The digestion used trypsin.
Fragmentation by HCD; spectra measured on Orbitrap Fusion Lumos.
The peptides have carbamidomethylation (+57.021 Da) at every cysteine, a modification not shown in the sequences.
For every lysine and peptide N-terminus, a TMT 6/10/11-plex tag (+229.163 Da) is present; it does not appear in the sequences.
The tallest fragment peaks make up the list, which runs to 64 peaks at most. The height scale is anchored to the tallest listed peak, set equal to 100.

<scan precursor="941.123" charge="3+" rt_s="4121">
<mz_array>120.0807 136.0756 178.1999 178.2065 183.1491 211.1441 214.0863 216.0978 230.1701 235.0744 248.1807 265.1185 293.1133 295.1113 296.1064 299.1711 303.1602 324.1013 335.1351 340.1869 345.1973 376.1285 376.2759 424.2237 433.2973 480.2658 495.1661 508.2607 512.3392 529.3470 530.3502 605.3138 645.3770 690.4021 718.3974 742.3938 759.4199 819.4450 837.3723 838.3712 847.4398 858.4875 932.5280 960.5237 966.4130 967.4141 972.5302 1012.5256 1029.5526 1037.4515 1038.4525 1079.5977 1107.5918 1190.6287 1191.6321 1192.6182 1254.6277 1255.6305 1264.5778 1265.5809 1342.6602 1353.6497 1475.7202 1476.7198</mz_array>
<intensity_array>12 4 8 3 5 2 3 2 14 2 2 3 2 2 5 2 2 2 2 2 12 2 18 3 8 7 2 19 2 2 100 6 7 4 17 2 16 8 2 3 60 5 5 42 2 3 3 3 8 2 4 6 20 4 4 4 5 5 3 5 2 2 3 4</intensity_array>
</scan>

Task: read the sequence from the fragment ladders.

With m/z 941.123 and charge 3+, the precursor has a neutral mass of 2820.347 Da.

y ions, from the C-terminus, starting at water plus a proton (19.018):
y1 376.2759: +357.2581 = K(+229.16)
y2 433.2973: +57.0214 = G
y3 530.3502: +97.0529 = P
y4 645.3770: +115.0268 = D
y5 759.4199: +114.0429 = N
y6 858.4875: +99.0676 = V
y7 972.5302: +114.0427 = N
y8 1029.5526: +57.0224 = G
y9 1192.6182: +163.0656 = Y
Gap between the last y ion and the whole peptide (MH+): 1628.74 = an unread stretch

Reading from the N-terminal end, the b series starts at a proton (1.007):
b1 345.1973: +344.1900 = D with the terminal +229.16
b2 508.2607: +163.0634 = Y
b3 605.3138: +97.0531 = P
b4 718.3974: +113.0836 = L/I
b5 847.4398: +129.0424 = E
b6 960.5237: +113.0839 = L/I
b7 1107.5918: +147.0681 = F
b8 1254.6277: +147.0359 = M(+15.99)

b 1254.6277 plus y 1192.6182 differs from the neutral mass plus two protons by 375.12 = an unread stretch

Reading, N- to C-terminus: DYPLELFM[Oxidation]<gap 375.12>YGNVNDPGK (unresolved stretches are given as masses). Read L as L or I.

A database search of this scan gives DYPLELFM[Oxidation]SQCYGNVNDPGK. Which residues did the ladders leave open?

375.12 Da is SQC[Carbamidomethyl], whose residues add up to 375.121.
Calculated mass 2820.350 Da; observed 2820.347 Da.

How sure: almost certain, 99%
What each peak is:
ion	m/z
imm(F)	120.08
imm(Y)	136.08
internal PL-CO	183.15
internal PL	211.14
internal SQ	216.10
whole tag	230.17
internal M[Oxidation]S	235.07
internal FM[Oxidation]	295.11
internal CY-CO	296.11
internal CY	324.10
internal YGN	335.14
internal PLE	340.19
b1	345.20
internal SQC	376.13
y1	376.28
y2	433.30
a2	480.27
internal CYGN	495.17
b2	508.26
y3-H2O	512.34
y3	530.35
b3	605.31
y4	645.38
a4	690.40
b4	718.40
y5-NH3	742.39
y5	759.42
a5	819.45
b5	847.44
y6	858.49
a6	932.53
b6	960.52
y7	972.53
y8-NH3	1012.53
y8	1029.55
a7	1079.60
b7	1107.59
b8-CH4SO	1190.63
b8-CH4SO M+1	1191.63
y9	1192.62
b8	1254.63
b8 M+1	1255.63